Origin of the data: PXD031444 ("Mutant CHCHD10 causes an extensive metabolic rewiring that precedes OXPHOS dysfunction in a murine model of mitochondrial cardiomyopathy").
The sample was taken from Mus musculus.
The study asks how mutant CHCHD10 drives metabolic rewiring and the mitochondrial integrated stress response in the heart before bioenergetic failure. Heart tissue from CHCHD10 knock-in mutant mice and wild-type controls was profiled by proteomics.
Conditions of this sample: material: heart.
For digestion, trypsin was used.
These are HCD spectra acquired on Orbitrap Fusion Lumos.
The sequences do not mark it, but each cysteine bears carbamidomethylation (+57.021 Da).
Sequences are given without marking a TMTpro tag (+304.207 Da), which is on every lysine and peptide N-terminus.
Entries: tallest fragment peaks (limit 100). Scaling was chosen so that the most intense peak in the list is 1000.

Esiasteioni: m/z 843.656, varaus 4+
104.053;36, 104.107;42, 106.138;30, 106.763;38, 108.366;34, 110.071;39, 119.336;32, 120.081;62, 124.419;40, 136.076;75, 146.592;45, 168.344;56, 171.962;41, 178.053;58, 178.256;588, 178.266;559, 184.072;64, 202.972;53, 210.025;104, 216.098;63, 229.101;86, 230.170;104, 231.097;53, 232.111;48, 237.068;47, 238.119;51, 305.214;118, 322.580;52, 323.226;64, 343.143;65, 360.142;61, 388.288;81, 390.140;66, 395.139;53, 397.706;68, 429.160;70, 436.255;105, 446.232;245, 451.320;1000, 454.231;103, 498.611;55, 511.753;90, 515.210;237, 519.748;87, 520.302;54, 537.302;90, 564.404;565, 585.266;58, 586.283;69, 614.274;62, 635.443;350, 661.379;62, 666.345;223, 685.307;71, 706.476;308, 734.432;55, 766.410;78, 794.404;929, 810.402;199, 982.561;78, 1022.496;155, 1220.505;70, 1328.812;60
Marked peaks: y1 at 451.320; y2 at 564.404; y3 at 635.443; y4 at 706.476; b1 at 436.255; b2 at 537.302; b3 at 666.345; b4 at 794.404; b6 at 1022.496; a4 at 766.410; int SAG at 216.098; int PM at 229.101; int TE at 231.097; int CAY at 395.139; int PSAGSD at 515.210; M immonium at 104.053; Y immonium at 136.076; tag ion at 305.214
Best hit: MTEQPMM[Oxidation]CAYCVTEPSAGSDVAAIK, probability 90%
PTMs: oxidation on M7; Chemical formula: C129[13C]14H233N31[15N]4O47S5; Calculated mass: 3370.5873 Da; Matched intensity: 53%; Bond coverage: 9 of 24; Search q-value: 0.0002; Protein: Medium-chain specific acyl-CoA dehydrogenase, mitochondrial (Acadm, P45952); Residues: 149-173; Neutral mass: 3370.595 Da; Order taken from the database: P5-M6, M7-V21